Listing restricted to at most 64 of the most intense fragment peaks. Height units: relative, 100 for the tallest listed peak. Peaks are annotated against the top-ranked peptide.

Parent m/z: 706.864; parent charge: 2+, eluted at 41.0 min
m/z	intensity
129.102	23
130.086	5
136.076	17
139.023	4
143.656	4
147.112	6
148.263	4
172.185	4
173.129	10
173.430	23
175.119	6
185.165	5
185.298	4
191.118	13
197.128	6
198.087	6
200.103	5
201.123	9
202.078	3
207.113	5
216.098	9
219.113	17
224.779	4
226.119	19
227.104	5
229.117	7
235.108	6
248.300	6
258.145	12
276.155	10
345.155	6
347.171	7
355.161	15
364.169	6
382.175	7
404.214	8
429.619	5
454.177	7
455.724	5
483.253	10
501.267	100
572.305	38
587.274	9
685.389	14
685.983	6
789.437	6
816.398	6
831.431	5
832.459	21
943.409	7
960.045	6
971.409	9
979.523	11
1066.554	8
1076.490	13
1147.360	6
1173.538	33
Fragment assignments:
y1: 147.112
y2: 276.155
y3: 404.214
y4: 501.267
y5: 572.305
y6: 685.389
y7: 832.459
y8: 979.523
y9: 1066.554
b2: 219.113
b3: 347.171
y1-H2O: 129.102
y1-NH3: 130.086
y2-H2O: 258.145
y4-H2O: 483.253
a2: 191.118
int QS-H2O: 198.087
int AQ: 200.103
int SF-CO: 207.113
int QS: 216.098
int PQ: 226.119
int SF: 235.108
int PQE: 355.161
int SFF-H2O: 364.169
int SFF: 382.175
Peptide call: FAQSFFLAPQEK
Match confidence: firm, 99%
Modified residues: none
Elemental formula: C68H97N15O18
Calculated mass: 1411.7136 Da
Explained intensity: 60%
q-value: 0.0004

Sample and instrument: Proteolysis: trypsin. For these measurements the instrument was Orbitrap Fusion and fragmentation was done by HCD.